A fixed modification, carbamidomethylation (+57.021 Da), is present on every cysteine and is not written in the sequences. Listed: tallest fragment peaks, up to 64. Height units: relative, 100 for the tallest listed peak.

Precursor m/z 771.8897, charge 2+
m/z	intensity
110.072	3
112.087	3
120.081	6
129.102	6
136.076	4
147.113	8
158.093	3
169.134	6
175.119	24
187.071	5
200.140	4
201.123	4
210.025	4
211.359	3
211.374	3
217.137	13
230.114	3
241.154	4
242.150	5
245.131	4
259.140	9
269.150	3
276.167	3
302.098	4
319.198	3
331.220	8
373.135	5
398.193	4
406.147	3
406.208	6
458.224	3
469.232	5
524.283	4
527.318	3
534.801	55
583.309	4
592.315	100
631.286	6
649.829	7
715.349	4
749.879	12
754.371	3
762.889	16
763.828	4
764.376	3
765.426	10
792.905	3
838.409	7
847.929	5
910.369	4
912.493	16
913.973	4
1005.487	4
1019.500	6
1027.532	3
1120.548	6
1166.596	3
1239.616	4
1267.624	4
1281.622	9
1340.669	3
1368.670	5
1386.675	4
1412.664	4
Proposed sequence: IMDDRFGALTFTR [almost certain, 99%]
Modified residues: none | Formula: C68H107N19O20S | Matched intensity: 69% | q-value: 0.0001 | Protein match: Elongation factor G 1 (fusA, P28371) | Residues: 315-327 | Organism: Synechocystis sp.
Fragment annotation:
175.119 → y1 +R
276.167 → y2 +T
524.283 → y4 +TF
765.426 → y7 +GAL
912.493 → y8 +F
534.801 → y9 2+ +R
592.315 → y10 2+ +D
649.829 → y11 2+ +D
715.349 → y12 2+ +M
245.131 → b2 +IM
631.286 → b5 +DDR
1019.500 → b9
1120.548 → b10 +T
1267.624 → b11 +F
1368.670 → b12 +T
158.093 → y1-NH3
259.140 → y2-NH3
406.208 → y3-NH3
1166.596 → y10-NH3
583.309 → y10-H2O 2+
1281.622 → y11-NH3
1412.664 → y12-NH3
217.137 → a2
1239.616 → a11
1340.669 → a12
762.889 → precursor-H2O 2+
242.150 → int(GAL)
112.087 → Imm-R-NH3
120.081 → Imm-F

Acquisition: The sample analysed here came from Synechocystis sp. PCC 6803 substr. GT-I. Sample conditions: strain: PCC 6803 substrain GT-I; material: cells; medium: BG-11; setting: turbidostat photobioreactor, artificial day-night light regime, 7% CO2. The digesting enzyme was trypsin. Fragmentation was carried out by HCD, with Q Exactive HF as the instrument.